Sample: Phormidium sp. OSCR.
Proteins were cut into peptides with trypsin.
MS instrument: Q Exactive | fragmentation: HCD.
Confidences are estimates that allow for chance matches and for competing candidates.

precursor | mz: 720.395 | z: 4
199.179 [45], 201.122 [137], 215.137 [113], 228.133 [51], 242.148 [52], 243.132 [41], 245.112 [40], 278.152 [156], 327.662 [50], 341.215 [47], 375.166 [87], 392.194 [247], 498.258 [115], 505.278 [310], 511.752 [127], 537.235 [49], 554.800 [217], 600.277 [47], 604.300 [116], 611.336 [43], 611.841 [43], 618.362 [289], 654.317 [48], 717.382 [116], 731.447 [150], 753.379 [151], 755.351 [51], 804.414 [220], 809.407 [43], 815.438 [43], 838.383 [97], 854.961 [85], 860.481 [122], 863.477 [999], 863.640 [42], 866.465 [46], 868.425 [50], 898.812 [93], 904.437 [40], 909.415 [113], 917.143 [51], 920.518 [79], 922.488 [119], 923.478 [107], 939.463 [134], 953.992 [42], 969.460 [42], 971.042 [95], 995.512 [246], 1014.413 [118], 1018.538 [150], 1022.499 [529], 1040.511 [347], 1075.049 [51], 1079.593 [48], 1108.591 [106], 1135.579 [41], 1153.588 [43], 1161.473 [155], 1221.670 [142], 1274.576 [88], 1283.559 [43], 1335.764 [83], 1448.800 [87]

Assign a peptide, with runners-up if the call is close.
IAGVNHEFATIPGVREDVLEILLNMK - firm, 99%

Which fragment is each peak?
  215.14 int. TI
  228.13 int. LN
  242.15 b3
  243.13 int. LE
  278.15 y2
  341.22 b4
  375.17 y3-NH3
  392.19 y3
  505.28 y4
  511.75 b10-H2O++
  618.36 y5
  654.32 int. PGVRED
  731.45 y6
  854.96 y15-NH3++
  860.48 y7
  863.48 y15++
  868.43 b8
  898.81 y24+++
  922.49 y25+++
  939.46 b9
  1022.50 b10-H2O
  1040.51 b10
  1079.59 y19++
  1135.58 b11-H2O
  1153.59 b11

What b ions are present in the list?
b3, b4, b8, b9, b10 and b11.

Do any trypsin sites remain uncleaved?
No cut occurred after R15, so the count is 1.